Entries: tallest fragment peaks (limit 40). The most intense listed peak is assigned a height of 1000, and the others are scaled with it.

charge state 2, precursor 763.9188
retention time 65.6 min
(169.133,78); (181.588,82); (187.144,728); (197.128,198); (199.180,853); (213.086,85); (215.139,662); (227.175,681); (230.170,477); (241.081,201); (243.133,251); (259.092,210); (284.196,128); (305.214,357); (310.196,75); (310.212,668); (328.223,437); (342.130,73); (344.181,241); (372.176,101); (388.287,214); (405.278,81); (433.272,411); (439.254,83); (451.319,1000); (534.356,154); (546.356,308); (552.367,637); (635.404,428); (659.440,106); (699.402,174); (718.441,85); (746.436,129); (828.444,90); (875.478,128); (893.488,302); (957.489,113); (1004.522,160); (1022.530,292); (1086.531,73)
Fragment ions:
int IT-CO 187.144
int IT-H2O 197.128
a2 199.180
int IT 215.139
b2 227.175
int EE-H2O 241.081
int LE 243.133
int EE 259.092
intact tag 305.214
b3-H2O 310.212
b3 328.223
int TLE 344.181
int LEE 372.176
y1 451.319
y2-H2O 534.356
y2 552.367
y3-CH4SO 635.404
y5-CH4SO 893.488
y5 957.489
y6-CH4SO 1022.530
y6 1086.531
First choice: LITLEEEM[Oxidation]TK[TMTpro]
Estimated probability: 99%
Mods: oxidation on M8 and a TMTpro tag on K10 | Molecular formula: C60[13C]7H116N12[15N]2O23S | Precursor error: -0.2 ppm | Bonds covered: 6 of 9 | Protein match: Protein disulfide-isomerase (P4hb, P09103) | Organism: Mus musculus | Stretches of unproven order: E6-M8

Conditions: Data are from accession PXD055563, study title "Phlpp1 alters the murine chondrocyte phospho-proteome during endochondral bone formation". The biological source of the sample is Mus musculus. Sample details: material: chondrocytes; extract: total protein (unenriched); fraction: 05. Proteins were digested with trypsin. Tandem mass spectra were obtained on Orbitrap Fusion Lumos.